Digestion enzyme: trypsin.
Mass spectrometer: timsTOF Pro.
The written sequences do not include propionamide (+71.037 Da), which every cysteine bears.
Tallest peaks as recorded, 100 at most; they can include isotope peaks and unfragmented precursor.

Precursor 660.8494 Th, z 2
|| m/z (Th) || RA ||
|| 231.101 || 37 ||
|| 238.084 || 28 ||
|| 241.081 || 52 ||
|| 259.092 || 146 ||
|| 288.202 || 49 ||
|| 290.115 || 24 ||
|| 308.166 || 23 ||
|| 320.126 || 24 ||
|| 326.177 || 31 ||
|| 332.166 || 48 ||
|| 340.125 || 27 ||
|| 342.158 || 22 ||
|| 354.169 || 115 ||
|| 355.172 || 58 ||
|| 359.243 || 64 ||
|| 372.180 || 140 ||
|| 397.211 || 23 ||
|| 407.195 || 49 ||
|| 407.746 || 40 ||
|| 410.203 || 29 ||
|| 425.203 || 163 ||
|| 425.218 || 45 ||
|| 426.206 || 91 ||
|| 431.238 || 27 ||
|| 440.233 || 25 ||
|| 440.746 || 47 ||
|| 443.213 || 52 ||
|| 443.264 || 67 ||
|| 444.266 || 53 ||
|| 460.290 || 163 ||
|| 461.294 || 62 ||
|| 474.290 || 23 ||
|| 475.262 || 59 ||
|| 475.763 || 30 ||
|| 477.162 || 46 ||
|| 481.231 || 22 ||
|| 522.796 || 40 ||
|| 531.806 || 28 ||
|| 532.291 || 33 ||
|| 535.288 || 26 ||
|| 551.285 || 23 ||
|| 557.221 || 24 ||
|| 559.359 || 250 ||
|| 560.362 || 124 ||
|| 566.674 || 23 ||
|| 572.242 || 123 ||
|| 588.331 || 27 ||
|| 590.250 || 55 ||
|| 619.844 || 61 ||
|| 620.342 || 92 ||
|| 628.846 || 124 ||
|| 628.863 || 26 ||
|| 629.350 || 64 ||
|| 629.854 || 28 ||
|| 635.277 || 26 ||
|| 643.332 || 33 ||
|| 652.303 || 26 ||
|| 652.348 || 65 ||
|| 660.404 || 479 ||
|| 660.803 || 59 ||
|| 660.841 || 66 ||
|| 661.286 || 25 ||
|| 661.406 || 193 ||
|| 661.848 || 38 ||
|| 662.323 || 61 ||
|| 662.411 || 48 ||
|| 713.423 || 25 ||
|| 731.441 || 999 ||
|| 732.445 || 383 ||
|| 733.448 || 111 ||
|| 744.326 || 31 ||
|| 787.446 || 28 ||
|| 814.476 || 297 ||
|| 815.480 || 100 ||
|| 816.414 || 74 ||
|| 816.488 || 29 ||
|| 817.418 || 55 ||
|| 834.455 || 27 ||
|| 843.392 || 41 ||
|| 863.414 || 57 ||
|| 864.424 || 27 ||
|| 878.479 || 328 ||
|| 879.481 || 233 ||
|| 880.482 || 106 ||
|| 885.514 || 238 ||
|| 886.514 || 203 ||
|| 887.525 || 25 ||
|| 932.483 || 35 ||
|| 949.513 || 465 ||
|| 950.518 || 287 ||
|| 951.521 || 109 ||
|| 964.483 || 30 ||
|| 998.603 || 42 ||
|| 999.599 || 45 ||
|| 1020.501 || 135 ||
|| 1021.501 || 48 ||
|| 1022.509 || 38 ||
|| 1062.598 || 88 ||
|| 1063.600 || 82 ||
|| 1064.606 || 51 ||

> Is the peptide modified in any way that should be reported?
Yes. To be listed: oxidation on M5.

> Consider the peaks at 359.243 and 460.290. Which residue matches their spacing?
The distance between the peaks is 101.047, which fits the residue mass of threonine (T), 101.048.

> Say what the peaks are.
- 288.202: y2 +LR
- 359.243: y3 +A
- 460.290: y4 +T
- 559.359: y5 +V
- 731.441: y7 +AT
- 878.479: y8 +M[+15.9949]
- 949.513: y9 +A
- 475.262: y9^2+
- 1062.598: y10 +I
- 531.806: y10^2+
- 259.092: b2 +EE
- 372.180: b3 +I
- 443.213: b4 +A
- 590.250: b5 +M[+15.9949]
- 443.264: y4-NH3
- 713.423: y7-H2O
- 814.476: y8-CH4SO
- 885.514: y9-CH4SO
- 932.483: y9-NH3
- 998.603: y10-CH4SO
- 522.796: y10-H2O^2+
- 241.081: b2-H2O
- 354.169: b3-H2O
- 425.203: b4-H2O
- 572.242: b5-H2O
- 744.326: b7-H2O
- 843.392: b8-H2O
- 231.101: a2
- 628.846: p-CH4SO^2+
- 660.841: p^2+
- 290.115: int AM[+15.9949]A
- 320.126: int M[+15.9949]AT
- 332.166: int IAM[+15.9949]
- 355.172: b3-H2O isotope
- 426.206: b4-H2O isotope
- 461.294: y4 isotope
- 475.763: y9^2+ isotope
- 560.362: y5 isotope
- 629.350: p-CH4SO^2+ isotope
- 629.854: p-CH4SO^2+ 2nd isotope
- 732.445: y7 isotope
- 733.448: y7 2nd isotope
- 815.480: y8-CH4SO isotope
- 816.488: y8-CH4SO 2nd isotope
- 879.481: y8 isotope
- 880.482: y8 2nd isotope
- 886.514: y9-CH4SO isotope
- 887.525: y9-CH4SO 2nd isotope
- 950.518: y9 isotope
- 951.521: y9 2nd isotope
- 999.599: y10-CH4SO isotope
- 1063.600: y10 isotope
- 1064.606: y10 2nd isotope

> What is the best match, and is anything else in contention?
EEIAM[+15.9949]ATVTALR
Estimated confidence: 0.99
Next best: nothing close

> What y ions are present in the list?
y2, y3, y4, y5, y7, y8, y9 and y10.

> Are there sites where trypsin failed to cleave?
None present.

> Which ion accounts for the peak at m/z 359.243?
m/z 359.243 represents y3, namely the last 3 residues (ALR), charge 1+.